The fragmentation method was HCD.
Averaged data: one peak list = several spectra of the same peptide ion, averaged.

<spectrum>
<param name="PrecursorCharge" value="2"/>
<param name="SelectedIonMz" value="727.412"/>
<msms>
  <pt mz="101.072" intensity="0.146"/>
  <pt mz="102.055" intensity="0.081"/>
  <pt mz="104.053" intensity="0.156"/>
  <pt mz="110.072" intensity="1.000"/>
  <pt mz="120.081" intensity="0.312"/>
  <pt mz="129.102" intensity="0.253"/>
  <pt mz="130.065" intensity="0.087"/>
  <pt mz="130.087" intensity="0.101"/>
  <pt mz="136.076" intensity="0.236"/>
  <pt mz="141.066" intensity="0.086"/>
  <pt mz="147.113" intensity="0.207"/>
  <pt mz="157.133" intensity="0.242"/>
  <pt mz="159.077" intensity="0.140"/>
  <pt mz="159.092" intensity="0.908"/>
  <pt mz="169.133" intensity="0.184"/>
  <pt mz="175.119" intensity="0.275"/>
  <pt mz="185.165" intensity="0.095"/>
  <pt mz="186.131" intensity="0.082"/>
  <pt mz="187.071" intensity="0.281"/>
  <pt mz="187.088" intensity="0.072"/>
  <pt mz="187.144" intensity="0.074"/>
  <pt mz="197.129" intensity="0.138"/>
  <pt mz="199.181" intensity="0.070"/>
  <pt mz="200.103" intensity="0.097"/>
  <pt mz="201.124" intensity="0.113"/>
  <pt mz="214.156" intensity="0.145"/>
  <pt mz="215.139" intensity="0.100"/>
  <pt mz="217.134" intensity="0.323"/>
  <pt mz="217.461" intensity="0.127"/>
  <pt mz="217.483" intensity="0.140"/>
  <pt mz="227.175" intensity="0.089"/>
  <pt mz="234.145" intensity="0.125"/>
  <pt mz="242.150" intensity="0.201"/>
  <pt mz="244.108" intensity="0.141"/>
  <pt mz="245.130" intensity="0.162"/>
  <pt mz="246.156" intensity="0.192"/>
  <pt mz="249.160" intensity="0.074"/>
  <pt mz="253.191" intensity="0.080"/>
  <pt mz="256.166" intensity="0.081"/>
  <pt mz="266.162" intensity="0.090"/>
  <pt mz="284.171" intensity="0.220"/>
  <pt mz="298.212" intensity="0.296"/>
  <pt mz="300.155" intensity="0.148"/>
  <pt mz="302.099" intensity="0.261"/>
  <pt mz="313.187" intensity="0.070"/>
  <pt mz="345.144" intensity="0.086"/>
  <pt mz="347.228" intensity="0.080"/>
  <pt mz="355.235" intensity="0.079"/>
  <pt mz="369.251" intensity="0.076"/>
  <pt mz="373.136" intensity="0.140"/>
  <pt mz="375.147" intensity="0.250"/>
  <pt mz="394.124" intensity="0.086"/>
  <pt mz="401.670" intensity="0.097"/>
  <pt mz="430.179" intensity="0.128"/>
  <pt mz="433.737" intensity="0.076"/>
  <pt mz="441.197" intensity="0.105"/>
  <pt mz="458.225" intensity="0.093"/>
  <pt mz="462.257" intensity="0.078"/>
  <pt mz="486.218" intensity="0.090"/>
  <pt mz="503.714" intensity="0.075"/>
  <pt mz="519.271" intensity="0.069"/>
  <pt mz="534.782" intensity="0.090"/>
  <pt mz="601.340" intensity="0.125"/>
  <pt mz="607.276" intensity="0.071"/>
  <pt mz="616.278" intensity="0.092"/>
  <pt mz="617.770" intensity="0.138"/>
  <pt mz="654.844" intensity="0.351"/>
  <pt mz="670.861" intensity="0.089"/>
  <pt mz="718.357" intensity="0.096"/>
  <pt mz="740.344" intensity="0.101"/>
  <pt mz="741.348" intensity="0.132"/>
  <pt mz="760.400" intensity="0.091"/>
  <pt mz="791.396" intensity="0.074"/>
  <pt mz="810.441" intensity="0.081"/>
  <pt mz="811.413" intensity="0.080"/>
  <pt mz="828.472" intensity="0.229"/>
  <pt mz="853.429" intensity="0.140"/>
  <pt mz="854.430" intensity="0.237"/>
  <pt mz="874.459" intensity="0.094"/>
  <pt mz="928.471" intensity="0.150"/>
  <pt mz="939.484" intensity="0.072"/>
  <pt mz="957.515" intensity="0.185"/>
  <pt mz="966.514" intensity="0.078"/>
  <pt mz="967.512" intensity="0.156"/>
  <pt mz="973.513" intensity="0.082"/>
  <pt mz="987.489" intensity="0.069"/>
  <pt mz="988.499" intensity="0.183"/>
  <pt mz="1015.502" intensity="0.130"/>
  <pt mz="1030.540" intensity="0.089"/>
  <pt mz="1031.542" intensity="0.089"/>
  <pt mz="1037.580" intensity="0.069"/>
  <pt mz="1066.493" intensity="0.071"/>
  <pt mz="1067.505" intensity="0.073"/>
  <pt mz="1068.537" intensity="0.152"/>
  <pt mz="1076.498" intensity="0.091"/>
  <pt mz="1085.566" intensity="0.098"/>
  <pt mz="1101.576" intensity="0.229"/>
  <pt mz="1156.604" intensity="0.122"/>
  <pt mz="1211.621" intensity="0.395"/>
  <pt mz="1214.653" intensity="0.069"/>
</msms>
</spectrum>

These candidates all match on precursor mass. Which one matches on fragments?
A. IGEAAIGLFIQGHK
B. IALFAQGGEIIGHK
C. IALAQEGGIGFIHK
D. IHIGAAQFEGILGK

Result: C, IALAQEGGIGFIHK. Matched b and y ions stand at 4 for A, 6 for B, 10 for C and 3 for D.

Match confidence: high, 99%
Marked peaks: {"110.072": "immonium H", "120.081": "immonium F", "298.212": "b3", "129.102": "y1-H2O", "157.133": "a2", "828.472": "y8", "284.171": "y2", "147.113": "y1", "957.515": "y9", "1068.537": "y10-NH3", "101.072": "immonium Q", "601.340": "y5", "1156.604": "y11", "130.087": "y1-NH3", "1085.566": "y10", "266.162": "y2-H2O", "534.782": "y10-NH3^2+", "670.861": "y13^2+", "102.055": "immonium E", "256.166": "ALA internal", "369.251": "b4", "939.484": "y9-H2O", "313.187": "LAQ internal"}